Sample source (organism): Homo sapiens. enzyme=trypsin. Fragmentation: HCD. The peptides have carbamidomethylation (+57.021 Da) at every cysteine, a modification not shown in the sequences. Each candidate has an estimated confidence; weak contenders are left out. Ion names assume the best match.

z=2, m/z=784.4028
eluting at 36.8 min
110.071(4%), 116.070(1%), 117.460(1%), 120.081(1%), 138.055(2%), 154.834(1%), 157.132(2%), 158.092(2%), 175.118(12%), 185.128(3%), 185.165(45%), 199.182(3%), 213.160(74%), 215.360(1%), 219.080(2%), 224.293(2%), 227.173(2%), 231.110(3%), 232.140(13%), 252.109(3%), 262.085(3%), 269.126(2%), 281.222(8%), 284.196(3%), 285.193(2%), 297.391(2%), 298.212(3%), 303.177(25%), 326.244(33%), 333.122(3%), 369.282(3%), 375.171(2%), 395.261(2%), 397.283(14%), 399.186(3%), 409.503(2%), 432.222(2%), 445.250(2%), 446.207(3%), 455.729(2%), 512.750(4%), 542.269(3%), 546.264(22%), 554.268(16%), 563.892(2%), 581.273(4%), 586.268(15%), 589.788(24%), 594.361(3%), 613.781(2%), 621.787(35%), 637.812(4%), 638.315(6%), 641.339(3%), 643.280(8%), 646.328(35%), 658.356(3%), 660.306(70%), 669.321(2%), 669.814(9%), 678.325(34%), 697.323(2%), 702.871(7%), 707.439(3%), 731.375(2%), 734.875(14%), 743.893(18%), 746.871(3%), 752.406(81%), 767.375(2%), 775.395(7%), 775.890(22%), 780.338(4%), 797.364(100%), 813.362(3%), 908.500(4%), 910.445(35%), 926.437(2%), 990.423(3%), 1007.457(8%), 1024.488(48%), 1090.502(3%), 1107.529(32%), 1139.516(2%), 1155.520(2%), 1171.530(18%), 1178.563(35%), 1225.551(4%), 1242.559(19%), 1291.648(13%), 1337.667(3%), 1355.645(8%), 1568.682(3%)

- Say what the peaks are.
  175.118 y1+ | 232.140 y2+ | 303.177 y3+ | 432.222 y4+ | 546.264 y5+ | 660.306 y6+ | 797.364 y7+ | 399.186 y7++ | 910.445 y8+ | 455.729 y8++ | 1024.488 y9+ | 512.750 y9++ | 1171.530 y10+ | 586.268 y10++ | 1242.559 y11+ | 621.787 y11++ | 1355.645 y12+ | 678.325 y12++ | 734.875 y13++ | 213.160 b2+ | 326.244 b3+ | 397.283 b4+ | 658.356 b6+ | 908.500 b8+ | 158.092 y1-NH3+ | 643.280 y6-NH3+ | 780.338 y7-NH3+ | 1007.457 y9-NH3+ | 1107.529 y10-CH4SO+ | 554.268 y10-CH4SO++ | 1178.563 y11-CH4SO+ | 1225.551 y11-NH3+ | 589.788 y11-CH4SO++ | 1291.648 y12-CH4SO+ | 646.328 y12-CH4SO++ | 669.321 y12-H2O++ | 669.814 y12-NH3++ | 702.871 y13-CH4SO++ | 594.361 b6-CH4SO+ | 641.339 b6-NH3+ | 185.165 a2+ | 752.406 p-CH4SO++ | 775.395 p-H2O++ | 775.890 p-NH3++ | 157.132 LA-CO internal | 185.128 LA internal | 199.182 LL-CO internal | 219.080 AM[+15.9949] internal | 227.173 LL internal | 252.109 HN internal | 262.085 M[+15.9949]N internal | 298.212 LLA internal | 333.122 AM[+15.9949]N internal | 375.171 M[+15.9949]NL internal | 445.250 LLAM[+15.9949] internal | 446.207 LAM[+15.9949]N internal | 110.071 imm(H)

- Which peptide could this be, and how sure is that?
  VLLAM[+15.9949]NLHNNEAGR (prob. 99%)